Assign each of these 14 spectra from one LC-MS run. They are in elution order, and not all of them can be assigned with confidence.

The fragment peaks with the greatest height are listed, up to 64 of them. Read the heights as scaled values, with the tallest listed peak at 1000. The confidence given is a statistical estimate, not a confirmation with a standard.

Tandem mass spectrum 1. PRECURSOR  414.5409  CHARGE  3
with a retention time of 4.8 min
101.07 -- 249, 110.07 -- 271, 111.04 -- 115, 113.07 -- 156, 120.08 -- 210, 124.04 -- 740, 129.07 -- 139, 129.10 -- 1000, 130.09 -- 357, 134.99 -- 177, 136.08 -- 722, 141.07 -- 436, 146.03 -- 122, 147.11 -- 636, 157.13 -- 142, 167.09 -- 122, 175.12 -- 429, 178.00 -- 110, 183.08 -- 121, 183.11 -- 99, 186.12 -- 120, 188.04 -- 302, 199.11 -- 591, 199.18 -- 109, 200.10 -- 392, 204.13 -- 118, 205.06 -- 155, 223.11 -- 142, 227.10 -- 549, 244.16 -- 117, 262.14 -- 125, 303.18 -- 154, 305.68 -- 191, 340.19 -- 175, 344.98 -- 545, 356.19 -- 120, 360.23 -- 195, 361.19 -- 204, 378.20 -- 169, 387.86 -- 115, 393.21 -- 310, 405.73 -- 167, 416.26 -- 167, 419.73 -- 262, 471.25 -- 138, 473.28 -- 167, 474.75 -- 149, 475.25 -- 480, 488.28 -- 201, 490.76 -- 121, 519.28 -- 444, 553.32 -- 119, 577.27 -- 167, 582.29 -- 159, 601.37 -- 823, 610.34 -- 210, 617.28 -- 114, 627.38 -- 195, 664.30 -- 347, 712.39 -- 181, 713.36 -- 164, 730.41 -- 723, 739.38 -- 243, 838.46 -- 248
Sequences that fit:
1) GM(ox)AQVEH(cam)LQR, medium, 70%
2) something unlisted, very low, 30%
Neutral mass: 1240.601 Da
Ion assignments: 101.07 immonium Q; 110.07 immonium H; 141.07 b2-CH4SO; 175.12 y1; 205.06 b2; 303.18 y2; 305.68 y4++; 361.19 y5-H2O++; 393.21 precursor-CH4SO+++; 416.26 y3; 419.73 y6++; 474.75 y7-H2O++; 475.25 y7-NH3++; 519.28 y8++; 610.34 y4; 739.38 y5; 838.46 y6

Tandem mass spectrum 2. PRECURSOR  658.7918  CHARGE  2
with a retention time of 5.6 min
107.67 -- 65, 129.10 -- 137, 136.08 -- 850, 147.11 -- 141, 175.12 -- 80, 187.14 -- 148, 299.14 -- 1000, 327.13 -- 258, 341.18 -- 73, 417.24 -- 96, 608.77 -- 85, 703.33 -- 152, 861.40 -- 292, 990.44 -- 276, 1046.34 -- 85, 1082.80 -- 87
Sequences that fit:
1) YYESAGNN(deam)GAAAK, medium, 80%
2) YYESAGN(deam)NGAAAK, very low, 10%
Neutral mass: 1315.569 Da
Ion assignments (best match): 129.10 y1-H2O; 136.08 immonium Y; 147.11 y1; 299.14 a2; 327.13 b2; 417.24 y5; 703.33 y8; 861.40 y10; 990.44 y11

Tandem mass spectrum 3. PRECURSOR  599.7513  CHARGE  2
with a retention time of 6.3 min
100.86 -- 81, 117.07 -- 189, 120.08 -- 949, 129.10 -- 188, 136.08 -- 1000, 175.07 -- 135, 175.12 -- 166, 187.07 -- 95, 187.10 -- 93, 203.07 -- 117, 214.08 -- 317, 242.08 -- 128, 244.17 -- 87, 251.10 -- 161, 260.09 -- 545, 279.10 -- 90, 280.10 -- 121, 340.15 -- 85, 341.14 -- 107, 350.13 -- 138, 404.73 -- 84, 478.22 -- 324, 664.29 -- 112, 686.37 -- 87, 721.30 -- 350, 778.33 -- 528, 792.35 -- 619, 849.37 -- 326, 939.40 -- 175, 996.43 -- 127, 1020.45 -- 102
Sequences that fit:
1) SDFANE(cam)SSER, medium, 70%
2) something unlisted, very low, 30%
Neutral mass: 1197.488 Da
Ion assignments: 120.08 immonium F; 175.07 a2; 175.12 y1; 203.07 b2; 350.13 b3; 478.22 y4; 664.29 y5; 778.33 y6; 849.37 y7; 996.43 y8

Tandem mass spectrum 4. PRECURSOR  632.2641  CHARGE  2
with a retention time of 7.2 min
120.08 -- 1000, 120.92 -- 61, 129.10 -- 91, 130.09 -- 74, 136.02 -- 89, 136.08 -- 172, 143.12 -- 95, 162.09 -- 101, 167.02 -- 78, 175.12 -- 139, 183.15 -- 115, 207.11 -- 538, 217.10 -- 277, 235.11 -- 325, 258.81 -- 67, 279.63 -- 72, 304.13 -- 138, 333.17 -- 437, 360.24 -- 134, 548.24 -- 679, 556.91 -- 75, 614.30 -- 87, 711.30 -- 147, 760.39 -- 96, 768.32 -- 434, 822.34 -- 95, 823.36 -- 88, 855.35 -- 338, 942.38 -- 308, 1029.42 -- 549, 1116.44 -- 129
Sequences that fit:
1) FSSSSGYGGGS(fo)SR, low, 45%
2) FSSSSGYGGGSS(fo)R, low, 45%
3) something unlisted, very low, 10%
Neutral mass: 1262.514 Da
Ion assignments (best match): 120.08 immonium F; 136.08 immonium Y; 175.12 y1; 207.11 a2; 217.10 b2-H2O; 235.11 b2; 304.13 b3-H2O; 548.24 y6; 711.30 y7; 768.32 y8; 855.35 y9; 942.38 y10; 1029.42 y11; 1116.44 y12

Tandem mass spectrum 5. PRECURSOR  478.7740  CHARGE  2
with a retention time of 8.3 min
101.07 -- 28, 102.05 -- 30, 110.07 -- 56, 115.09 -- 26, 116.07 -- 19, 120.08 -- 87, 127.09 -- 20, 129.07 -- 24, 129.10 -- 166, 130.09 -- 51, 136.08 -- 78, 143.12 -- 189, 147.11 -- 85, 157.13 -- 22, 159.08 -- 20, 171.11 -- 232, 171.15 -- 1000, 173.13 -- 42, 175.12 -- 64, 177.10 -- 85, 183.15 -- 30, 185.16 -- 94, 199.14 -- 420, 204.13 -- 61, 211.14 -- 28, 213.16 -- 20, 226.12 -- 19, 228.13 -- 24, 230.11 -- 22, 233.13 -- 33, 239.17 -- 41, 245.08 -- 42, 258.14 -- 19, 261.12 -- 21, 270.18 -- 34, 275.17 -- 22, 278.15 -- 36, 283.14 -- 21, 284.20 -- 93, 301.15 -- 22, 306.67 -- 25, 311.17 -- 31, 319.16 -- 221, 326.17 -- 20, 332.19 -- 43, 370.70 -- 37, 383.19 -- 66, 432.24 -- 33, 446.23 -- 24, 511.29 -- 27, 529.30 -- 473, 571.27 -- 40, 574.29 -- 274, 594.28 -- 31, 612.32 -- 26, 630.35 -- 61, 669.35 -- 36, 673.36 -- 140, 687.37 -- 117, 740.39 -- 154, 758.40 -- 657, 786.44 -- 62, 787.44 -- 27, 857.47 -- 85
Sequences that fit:
1) VVAGTPLD(cam)K, medium, 75%
2) something unlisted, very low, 25%
Neutral mass: 955.533 Da
Ion assignments: 101.07 internal AG-CO; 129.07 internal AG; 129.10 y1-H2O; 130.09 y1-NH3; 143.12 internal VA-CO; 147.11 y1; 159.08 internal GT; 171.11 internal VA; 171.15 a2; 183.15 internal PL-CO; 199.14 b2; 211.14 internal PL; 228.13 internal VAG; 230.11 internal AGT; 270.18 b3; 301.15 y2-H2O; 306.67 y5-H2O++; 319.16 y2; 370.70 y7-H2O++; 383.19 internal PLD(cam); 432.24 y3; 511.29 y4-H2O; 529.30 y4; 630.35 y5; 669.35 y6-H2O; 687.37 y6; 740.39 y7-H2O; 758.40 y7; 857.47 y8

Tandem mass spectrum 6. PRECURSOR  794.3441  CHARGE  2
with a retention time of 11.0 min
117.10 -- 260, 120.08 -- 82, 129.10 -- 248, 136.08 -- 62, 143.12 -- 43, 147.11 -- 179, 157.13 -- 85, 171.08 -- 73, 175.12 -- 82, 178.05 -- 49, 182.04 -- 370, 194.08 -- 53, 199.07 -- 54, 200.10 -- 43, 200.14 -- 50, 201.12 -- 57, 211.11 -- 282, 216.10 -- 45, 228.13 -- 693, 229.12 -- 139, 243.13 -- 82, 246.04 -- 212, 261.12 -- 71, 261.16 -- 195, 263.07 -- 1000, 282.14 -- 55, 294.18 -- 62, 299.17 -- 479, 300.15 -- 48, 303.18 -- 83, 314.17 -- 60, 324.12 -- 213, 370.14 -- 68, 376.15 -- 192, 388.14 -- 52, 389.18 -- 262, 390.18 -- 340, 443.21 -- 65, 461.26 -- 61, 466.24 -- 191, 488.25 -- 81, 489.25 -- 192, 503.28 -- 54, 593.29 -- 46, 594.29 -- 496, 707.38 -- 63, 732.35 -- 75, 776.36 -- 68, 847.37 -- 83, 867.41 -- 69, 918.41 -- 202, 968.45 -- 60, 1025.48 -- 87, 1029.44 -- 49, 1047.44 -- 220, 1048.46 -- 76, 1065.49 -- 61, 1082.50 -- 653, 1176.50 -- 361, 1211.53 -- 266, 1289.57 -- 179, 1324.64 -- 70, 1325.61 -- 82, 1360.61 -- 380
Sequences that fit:
1) DM(ox)LEGGTC(cam)IQYGAR with an M+1 precursor, fairly high, 90%
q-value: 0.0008 | Neutral mass: 1586.674 Da (M+1 peak)
Ion assignments: 136.08 immonium Y; 175.12 y1; 199.07 b2-CH4SO; 216.10 internal GGT; 263.07 b2; 282.14 internal LEG-H2O; 300.15 internal LEG; 303.18 y3; 376.15 b3; 466.24 y4; 594.29 y5; 707.38 y6; 867.41 y7; 968.45 y8; 1025.48 y9; 1065.49 y10-NH3; 1082.50 y10; 1211.53 y11; 1324.64 y12

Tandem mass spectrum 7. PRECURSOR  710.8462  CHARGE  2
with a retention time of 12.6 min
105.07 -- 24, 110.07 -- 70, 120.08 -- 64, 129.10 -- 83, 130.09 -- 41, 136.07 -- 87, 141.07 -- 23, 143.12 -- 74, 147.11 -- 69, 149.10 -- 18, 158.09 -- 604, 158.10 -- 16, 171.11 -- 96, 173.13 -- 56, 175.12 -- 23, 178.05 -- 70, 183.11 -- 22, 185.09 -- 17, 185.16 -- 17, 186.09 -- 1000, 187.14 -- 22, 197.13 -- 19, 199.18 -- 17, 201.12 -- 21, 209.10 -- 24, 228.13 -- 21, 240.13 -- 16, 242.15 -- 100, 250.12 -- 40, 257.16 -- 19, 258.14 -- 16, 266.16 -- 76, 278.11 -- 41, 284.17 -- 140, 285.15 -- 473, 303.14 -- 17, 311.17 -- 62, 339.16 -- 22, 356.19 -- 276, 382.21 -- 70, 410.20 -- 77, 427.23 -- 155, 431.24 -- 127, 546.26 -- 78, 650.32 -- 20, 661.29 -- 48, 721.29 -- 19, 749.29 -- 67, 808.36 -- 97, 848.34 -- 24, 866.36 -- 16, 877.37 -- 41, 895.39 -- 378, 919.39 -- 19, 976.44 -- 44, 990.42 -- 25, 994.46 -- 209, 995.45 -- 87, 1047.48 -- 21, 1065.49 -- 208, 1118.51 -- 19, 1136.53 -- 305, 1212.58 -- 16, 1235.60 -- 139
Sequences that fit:
1) (cam)-GAVAAVSFDDFHK, medium, 70%
2) something unlisted, very low, 30%
Neutral mass: 1419.678 Da
Ion assignments: 110.07 immonium H; 120.08 immonium F; 129.10 y1-H2O; 130.09 y1-NH3; 143.12 internal AV-CO; 147.11 y1; 158.09 a2; 171.11 internal AV; 186.09 b2; 240.13 internal AVS-H2O; 242.15 internal AVA; 257.16 a3; 258.14 internal AVS; 266.16 y2-H2O; 284.17 y2; 285.15 b3; 356.19 b4; 427.23 b5; 431.24 y3; 546.26 y4; 661.29 y5; 808.36 y6; 877.37 y7-H2O; 895.39 y7; 976.44 y8-H2O; 994.46 y8; 1047.48 y9-H2O; 1065.49 y9; 1118.51 y10-H2O; 1136.53 y10; 1235.60 y11

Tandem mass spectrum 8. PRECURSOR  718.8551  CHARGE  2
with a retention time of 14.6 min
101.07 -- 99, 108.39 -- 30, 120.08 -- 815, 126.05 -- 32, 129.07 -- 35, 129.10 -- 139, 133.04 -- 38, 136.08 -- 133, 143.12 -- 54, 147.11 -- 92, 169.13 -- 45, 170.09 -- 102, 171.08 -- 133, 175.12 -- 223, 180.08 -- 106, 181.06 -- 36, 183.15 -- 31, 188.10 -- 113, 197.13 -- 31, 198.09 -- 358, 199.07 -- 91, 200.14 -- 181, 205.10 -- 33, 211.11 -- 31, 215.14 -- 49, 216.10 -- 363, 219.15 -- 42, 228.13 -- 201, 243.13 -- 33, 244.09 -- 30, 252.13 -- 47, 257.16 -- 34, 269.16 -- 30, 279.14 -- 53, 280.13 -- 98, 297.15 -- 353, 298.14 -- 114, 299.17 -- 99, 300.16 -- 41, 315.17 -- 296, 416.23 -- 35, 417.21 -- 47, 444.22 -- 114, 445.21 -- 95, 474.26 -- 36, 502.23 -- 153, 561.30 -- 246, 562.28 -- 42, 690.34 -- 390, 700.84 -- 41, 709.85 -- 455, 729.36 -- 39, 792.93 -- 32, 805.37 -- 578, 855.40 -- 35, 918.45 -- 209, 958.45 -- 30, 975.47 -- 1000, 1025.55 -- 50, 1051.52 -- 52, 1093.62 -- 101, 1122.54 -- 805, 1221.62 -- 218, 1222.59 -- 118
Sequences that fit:
1) QSVFGLDESGE(me)VR, fairly high, 85%
2) something unlisted, very low, 15%
Precursor mass error: +0.9 ppm | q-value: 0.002 | Neutral mass: 1435.696 Da
Ion assignments: 101.07 a1; 120.08 immonium F; 175.12 y1; 188.10 a2; 198.09 b2-H2O; 199.07 b2-NH3; 205.10 internal FG; 215.14 internal E(me)V-CO; 216.10 b2; 243.13 internal E(me)V; 257.16 y2-NH3; 297.15 b3-H2O; 298.14 b3-NH3; 300.16 internal GE(me)V; 315.17 b3; 444.22 b4-H2O; 445.21 b4-NH3; 474.26 y4; 502.23 b5-NH3; 561.30 y5; 690.34 y6; 709.85 precursor-H2O++; 729.36 b7-H2O; 805.37 y7; 918.45 y8; 958.45 y9-NH3; 975.47 y9; 1122.54 y10; 1221.62 y11

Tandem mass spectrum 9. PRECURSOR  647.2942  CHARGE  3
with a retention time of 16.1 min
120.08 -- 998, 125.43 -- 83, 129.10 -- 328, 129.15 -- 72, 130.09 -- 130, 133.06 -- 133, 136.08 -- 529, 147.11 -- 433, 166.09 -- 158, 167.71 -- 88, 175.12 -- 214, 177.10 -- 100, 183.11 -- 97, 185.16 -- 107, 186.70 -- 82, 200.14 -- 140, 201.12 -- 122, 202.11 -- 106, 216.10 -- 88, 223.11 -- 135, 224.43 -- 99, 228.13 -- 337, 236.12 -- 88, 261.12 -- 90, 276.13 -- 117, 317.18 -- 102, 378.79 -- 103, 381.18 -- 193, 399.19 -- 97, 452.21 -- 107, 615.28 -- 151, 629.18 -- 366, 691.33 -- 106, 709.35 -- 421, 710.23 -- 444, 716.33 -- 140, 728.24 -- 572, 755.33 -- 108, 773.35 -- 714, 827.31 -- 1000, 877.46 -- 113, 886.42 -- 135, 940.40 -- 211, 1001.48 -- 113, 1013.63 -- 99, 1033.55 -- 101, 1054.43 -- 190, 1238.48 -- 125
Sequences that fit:
1) C(pyrocam)THC(cam)SVVLNLGTYASM(ox)K, medium, 70%
2) something unlisted, very low, 30%
Neutral mass: 1938.861 Da
Ion assignments: 129.10 y1-H2O; 130.09 y1-NH3; 136.08 immonium Y; 147.11 y1; 200.14 internal LN-CO; 228.13 internal LN; 317.18 y3-CH4SO; 381.18 y3; 452.21 y4; 615.28 y5; 629.18 b5; 709.35 y7-CH4SO; 710.23 b6-H2O; 716.33 y6; 728.24 b6; 755.33 y7-H2O; 773.35 y7; 827.31 b7; 886.42 y8; 940.40 b8; 1054.43 b9

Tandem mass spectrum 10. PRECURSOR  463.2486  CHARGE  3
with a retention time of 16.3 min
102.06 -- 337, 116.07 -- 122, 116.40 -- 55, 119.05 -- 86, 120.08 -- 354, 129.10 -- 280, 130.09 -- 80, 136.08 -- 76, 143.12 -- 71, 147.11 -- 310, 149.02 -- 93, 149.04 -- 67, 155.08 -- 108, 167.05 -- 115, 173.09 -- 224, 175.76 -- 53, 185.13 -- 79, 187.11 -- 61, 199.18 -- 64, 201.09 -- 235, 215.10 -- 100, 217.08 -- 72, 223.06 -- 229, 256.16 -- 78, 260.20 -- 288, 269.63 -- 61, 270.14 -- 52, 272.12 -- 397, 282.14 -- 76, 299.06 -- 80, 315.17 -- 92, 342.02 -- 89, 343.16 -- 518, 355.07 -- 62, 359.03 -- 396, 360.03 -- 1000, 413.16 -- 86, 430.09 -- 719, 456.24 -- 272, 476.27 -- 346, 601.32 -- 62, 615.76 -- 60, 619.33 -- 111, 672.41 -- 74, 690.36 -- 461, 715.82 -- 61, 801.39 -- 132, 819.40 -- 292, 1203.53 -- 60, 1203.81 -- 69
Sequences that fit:
1) AEAAIIEAE(me)SEIK, fairly high, 90%
Precursor mass error: -0.2 ppm | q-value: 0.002 | Neutral mass: 1386.724 Da
Ion assignments: 102.06 immonium E; 129.10 y1-H2O; 130.09 y1-NH3; 147.11 y1; 173.09 a2; 185.13 internal AI; 187.11 internal AE(me)-CO; 201.09 b2; 215.10 internal AE(me); 217.08 internal SE; 256.16 internal AAI; 260.20 y2; 272.12 b3; 315.17 a4; 343.16 b4; 456.24 b5; 476.27 y4; 601.32 y5-H2O; 619.33 y5; 690.36 y6; 801.39 y7-H2O; 819.40 y7

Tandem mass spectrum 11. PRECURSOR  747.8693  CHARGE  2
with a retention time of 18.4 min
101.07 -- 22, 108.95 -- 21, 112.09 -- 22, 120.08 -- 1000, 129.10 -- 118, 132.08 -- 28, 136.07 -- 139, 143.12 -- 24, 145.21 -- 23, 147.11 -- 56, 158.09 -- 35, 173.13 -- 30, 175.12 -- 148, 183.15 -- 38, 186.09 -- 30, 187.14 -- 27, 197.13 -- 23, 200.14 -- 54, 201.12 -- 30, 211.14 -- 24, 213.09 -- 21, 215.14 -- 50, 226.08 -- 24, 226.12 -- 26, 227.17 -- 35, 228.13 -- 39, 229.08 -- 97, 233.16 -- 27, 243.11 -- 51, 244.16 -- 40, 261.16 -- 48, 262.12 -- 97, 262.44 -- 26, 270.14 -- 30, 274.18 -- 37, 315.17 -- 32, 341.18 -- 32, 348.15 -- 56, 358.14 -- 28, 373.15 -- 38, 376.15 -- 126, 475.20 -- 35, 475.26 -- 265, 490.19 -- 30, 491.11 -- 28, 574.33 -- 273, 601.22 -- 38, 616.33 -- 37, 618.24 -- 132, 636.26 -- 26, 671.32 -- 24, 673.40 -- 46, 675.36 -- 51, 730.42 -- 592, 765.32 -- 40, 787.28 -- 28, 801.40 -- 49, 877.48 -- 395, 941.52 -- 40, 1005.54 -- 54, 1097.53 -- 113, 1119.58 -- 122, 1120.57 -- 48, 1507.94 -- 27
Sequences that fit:
1) (fo)-EAFNQFGVVSNVR, fairly high, 90%
Precursor mass error: -1.5 ppm | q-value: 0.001 | Neutral mass: 1493.724 Da
Ion assignments: 101.07 immonium Q; 112.09 immonium R-NH3; 120.08 immonium F; 158.09 y1-NH3; 175.12 y1; 229.08 b2; 243.11 internal NQ; 262.12 internal FN; 274.18 y2; 348.15 a3; 358.14 b3-H2O; 376.15 b3; 475.26 y4; 490.19 b4; 574.33 y5; 601.22 b5-NH3; 618.24 b5; 673.40 y6; 730.42 y7; 765.32 b6; 877.48 y8; 1005.54 y9; 1119.58 y10

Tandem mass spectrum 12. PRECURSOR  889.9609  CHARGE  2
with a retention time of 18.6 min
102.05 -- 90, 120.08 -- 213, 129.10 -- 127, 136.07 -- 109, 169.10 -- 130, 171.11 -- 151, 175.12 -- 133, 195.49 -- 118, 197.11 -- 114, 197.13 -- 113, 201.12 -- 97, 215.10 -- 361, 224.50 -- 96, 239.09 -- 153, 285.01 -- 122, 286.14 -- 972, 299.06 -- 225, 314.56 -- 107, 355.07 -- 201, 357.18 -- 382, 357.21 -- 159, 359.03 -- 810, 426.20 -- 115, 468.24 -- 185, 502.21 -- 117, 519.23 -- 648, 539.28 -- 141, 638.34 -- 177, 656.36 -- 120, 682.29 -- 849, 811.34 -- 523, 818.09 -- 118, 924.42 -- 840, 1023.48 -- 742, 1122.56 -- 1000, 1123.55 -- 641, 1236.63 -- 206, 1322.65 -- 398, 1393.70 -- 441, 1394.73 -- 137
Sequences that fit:
1) VDAVASIVVLEYPSC(cam)R with an M+1 precursor, high, 99%
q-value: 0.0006 | Neutral mass: 1777.907 Da (M+1 peak)
Ion assignments: 102.05 immonium E; 136.07 immonium Y; 171.11 internal AV; 175.12 y1; 201.12 internal SI; 215.10 b2; 286.14 b3; 357.18 internal DAVA; 502.21 y4-NH3; 519.23 y4; 638.34 b7-H2O; 656.36 b7; 682.29 y5; 811.34 y6; 924.42 y7; 1023.48 y8; 1122.56 y9; 1322.65 y11; 1393.70 y12

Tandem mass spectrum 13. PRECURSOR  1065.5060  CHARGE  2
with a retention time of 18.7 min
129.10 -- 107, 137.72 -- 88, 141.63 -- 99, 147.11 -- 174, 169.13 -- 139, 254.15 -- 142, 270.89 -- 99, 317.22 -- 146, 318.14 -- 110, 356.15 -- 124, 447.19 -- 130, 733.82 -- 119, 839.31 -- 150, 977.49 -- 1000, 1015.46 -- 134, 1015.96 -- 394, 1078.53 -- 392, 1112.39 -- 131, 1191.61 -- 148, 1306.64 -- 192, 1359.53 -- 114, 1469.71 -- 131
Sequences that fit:
1) VPGYENYDLTPEESAFGLK with an M+1 precursor, fairly high, 95%
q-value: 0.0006 | Neutral mass: 2128.997 Da (M+1 peak)
Ion assignments: 129.10 y1-H2O; 147.11 y1; 169.13 a2; 254.15 b3; 317.22 y3; 318.14 internal PGY; 447.19 internal PGYE; 977.49 y9; 1015.46 y18++; 1015.96 y18++ isotope; 1078.53 y10; 1191.61 y11; 1306.64 y12; 1469.71 y13

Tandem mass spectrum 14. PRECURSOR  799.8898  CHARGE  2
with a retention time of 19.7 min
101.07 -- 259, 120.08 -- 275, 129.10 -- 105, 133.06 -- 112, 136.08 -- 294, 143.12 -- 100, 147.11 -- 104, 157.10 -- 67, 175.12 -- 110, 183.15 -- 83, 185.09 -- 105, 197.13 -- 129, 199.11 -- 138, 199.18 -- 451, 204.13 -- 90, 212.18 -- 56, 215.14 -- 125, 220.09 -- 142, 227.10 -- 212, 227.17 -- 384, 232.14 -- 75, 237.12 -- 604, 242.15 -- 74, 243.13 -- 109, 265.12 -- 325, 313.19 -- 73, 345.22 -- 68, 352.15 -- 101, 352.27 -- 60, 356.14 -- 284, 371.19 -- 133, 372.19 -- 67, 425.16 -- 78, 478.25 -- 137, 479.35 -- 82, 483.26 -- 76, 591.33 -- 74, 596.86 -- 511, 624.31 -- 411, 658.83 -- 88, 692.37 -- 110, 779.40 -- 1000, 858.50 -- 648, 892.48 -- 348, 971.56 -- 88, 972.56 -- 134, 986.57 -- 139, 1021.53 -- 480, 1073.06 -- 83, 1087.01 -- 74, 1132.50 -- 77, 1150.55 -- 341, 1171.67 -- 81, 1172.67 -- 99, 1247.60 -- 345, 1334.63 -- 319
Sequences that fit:
1) TYSPEEISAM(diox)ILGR, fairly high, 85%
2) something unlisted, very low, 15%
Precursor mass error: -0.5 ppm | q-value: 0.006 | Neutral mass: 1597.765 Da
Ion assignments: 136.08 immonium Y; 175.12 y1; 232.14 y2; 237.12 a2; 265.12 b2; 345.22 y3; 352.15 b3; 356.14 internal PEE; 624.31 y11++; 658.83 y12-H2O++; 692.37 y6; 779.40 y7; 892.48 y8; 1021.53 y9

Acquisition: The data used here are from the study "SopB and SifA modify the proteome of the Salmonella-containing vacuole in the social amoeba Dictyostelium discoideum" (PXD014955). The study covers Dictyostelium discoideum and Salmonella enterica subsp. enterica serovar Typhimurium str. 14028S. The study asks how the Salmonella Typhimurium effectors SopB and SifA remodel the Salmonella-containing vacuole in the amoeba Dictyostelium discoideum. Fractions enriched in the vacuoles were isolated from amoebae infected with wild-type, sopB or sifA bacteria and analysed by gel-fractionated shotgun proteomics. Conditions of this sample: fraction: gel slice 4. Protein cleavage by trypsin. Fragmentation: HCD; instrument: Q Exactive.